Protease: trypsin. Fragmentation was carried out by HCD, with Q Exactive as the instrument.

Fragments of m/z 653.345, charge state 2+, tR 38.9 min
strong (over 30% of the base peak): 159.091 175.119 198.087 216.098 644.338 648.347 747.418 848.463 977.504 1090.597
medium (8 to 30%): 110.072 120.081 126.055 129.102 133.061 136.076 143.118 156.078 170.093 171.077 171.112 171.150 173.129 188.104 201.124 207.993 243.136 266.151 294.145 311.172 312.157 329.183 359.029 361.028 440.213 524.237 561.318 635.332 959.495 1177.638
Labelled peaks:
175.119	y1 +R
561.318	y4 +TWV
648.347	y5 +S
747.418	y6 +V
848.463	y7 +T
977.504	y8 +E
1090.597	y9 +L
1177.638	y10 +S
216.098	b2 +QS
329.183	b3 +L
959.495	y8-H2O
198.087	b2-H2O
311.172	b3-H2O
312.157	b3-NH3
440.213	b4-H2O
188.104	a2
644.338	prec-H2O²⁺
173.129	internal SL-CO
201.124	internal SL
243.136	internal LE
159.091	imm(W)
Likeliest peptide: QSLETVSTWVR (prob. 0.99)
Explained intensity: 71%
Bond coverage: 8 of 10
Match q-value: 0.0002
Precursor neutral mass: 1304.675 Da